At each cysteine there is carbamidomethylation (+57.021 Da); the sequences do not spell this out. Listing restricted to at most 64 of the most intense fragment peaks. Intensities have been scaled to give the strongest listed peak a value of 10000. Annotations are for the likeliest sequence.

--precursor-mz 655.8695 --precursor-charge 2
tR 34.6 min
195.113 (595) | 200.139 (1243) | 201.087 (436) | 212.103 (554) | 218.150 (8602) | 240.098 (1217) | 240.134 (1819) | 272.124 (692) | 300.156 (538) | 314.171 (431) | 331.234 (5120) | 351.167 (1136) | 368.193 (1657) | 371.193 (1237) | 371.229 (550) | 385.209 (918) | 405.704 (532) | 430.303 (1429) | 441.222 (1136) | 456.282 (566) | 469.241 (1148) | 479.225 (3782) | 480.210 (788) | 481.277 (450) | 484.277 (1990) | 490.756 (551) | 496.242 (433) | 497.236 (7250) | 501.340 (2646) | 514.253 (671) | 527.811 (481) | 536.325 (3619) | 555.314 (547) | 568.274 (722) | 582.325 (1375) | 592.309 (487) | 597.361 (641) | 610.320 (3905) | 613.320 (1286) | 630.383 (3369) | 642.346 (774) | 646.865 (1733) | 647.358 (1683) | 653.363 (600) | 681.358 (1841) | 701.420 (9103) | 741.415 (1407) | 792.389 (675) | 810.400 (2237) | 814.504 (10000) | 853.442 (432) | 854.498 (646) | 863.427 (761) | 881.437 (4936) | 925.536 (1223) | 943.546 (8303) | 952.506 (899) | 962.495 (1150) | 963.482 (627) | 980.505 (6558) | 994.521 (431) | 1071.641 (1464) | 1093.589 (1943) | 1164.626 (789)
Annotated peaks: 200.139 y2-H2O, 201.087 AE internal, 212.103 a2, 218.150 y2, 240.098 b2, 272.124 AEA internal, 300.156 EAV internal, 314.171 ELA internal, 331.234 y3, 351.167 b3-NH3, 368.193 b3, 371.193 AEAV internal, 371.229 KEL internal, 385.209 LAEA internal, 405.704 b7++, 430.303 y4, 441.222 b8++, 469.241 a4, 479.225 b4-H2O, 480.210 b4-NH3, 490.756 b9++, 497.236 b4, 501.340 y5, 527.811 y10-NH3++, 536.325 y10++, 582.325 a5, 592.309 b5-H2O, 610.320 b5, 630.383 y6, 646.865 prec-H2O++, 647.358 prec-NH3++, 653.363 a6, 681.358 b6, 701.420 y7, 792.389 b7-H2O, 810.400 b7, 814.504 y8, 853.442 a8, 863.427 b8-H2O, 881.437 b8, 925.536 y9-H2O, 943.546 y9, 952.506 a9, 962.495 b9-H2O, 963.482 b9-NH3, 980.505 b9, 1071.641 y10, 1093.589 b10, 1164.626 b11
Likeliest peptide: [-17.0265]-QQKELAEAVIAK
Match confidence: confident, 99%
PTMs: cyclisation to pyroglutamate on the N-terminus
Chemical formula: C58H99N15O19
Mass error: +0.2 ppm
Matched intensity: 90%
Backbone bonds with an ion: 10 of 11
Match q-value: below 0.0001
Source protein: ATP synthase subunit 4 (CTHT_0003360, G0RZL3)
Position in protein: 204-215
Taxon: Chaetomium thermophilum
Stretches of unproven order: Q1-Q2

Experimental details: organism=Thermochaetoides thermophila. The sample: material: purified mitochondrial complex I. Enzymatic digestion was performed using trypsin. Spectra were acquired by HCD fragmentation; the instrument was Orbitrap Fusion Lumos.